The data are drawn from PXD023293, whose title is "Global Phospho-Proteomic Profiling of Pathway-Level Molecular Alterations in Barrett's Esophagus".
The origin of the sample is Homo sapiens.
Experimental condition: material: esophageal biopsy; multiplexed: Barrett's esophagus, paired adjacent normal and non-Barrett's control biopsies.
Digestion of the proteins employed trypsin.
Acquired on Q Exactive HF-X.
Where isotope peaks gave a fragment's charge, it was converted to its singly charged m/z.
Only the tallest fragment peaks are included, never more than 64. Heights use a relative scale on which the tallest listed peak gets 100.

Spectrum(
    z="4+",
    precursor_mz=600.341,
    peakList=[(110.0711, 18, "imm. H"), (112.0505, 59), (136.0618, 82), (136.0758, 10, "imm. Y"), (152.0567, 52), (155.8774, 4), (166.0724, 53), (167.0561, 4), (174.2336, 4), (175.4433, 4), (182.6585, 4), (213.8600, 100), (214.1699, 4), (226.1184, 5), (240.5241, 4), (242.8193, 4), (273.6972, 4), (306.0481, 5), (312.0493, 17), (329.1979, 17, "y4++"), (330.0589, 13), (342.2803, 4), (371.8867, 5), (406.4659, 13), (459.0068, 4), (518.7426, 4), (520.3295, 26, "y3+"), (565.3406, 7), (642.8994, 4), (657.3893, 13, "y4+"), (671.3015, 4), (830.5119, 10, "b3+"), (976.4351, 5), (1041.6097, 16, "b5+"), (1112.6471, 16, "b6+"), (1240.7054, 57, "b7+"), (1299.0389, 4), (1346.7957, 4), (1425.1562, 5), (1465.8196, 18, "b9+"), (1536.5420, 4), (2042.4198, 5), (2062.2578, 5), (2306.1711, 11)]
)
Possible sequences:
1. [+229.1629]-DK[+229.1629]QPNAQPQYLHGSK[+229.1629] [99%]
Modifications: a TMT 6/10/11-plex tag on the N-terminus, a TMT 6/10/11-plex tag on K2 and a TMT 6/10/11-plex tag on K15 | Matched intensity: 28% | Bonds covered: 7 of 14 | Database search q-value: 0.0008 | Species: Homo sapiens | Measured neutral mass: 2397.335 Da